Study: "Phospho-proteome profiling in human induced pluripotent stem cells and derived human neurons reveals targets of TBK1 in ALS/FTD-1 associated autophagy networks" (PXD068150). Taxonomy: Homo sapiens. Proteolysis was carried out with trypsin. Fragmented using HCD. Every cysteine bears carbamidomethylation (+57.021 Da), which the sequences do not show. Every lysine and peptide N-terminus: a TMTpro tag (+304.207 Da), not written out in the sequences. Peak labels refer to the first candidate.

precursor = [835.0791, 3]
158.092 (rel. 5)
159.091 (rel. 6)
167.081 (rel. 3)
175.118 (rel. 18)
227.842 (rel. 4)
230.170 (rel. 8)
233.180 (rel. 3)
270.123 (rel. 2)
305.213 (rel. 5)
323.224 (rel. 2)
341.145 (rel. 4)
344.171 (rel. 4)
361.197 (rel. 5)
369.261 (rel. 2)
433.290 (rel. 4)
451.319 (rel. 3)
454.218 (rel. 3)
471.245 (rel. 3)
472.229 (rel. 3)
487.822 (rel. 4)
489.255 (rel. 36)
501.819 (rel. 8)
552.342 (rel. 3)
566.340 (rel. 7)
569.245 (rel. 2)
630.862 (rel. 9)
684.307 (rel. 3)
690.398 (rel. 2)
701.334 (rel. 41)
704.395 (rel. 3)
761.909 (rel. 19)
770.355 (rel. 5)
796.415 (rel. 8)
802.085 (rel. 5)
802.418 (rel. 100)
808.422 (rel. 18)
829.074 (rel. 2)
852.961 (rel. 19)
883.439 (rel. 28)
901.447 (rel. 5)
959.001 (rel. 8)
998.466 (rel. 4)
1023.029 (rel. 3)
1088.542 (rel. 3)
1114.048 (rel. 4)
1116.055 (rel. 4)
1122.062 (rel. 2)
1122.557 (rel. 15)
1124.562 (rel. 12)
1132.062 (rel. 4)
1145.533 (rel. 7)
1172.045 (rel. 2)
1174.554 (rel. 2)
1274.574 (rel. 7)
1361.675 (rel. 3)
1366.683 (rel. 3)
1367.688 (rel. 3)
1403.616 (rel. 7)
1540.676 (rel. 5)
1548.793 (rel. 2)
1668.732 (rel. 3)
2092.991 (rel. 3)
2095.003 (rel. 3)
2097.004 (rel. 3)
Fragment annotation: p-98^3 (802.418); y5 (701.334); y3 (489.255); y7-98 (883.439); b7^2 (761.909); b9-98^2 (852.961); y1 (175.118); b5^2 (630.862); b11-98^2 (959.001); b3^2 (501.819); y10-98 (1274.574); b4^2 (566.340); y9-98 (1145.533); y11-98 (1403.616); immonium W (159.091); y2 (361.197); y12-98 (1540.676); intact tag (305.213); y1-17 (158.092); y6-98 (770.355); y8-98 (998.466); y2-17 (344.171); int(PDQ) (341.145); b2^2 (433.290); y3-18 (471.245); y3-17 (472.229); b6^2 (704.395); y5-17 (684.307); y13-98 (1668.732); b12-98^2 (1023.029); p-18^3 (829.074); b1^2 (369.261)
Candidate: KQHEEFDLS(+79.97)PDQWR [99%]
Modifications: phosphorylation on S9
Elemental formula: C96[13C]14H166N25[15N]4O35P
Error: -1.4 ppm
Share of listed intensity explained: 73%
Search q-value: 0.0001
Taxon: Homo sapiens
Observed mass: 2502.215 Da
Stretches of unproven order: L8-S9, P10-D11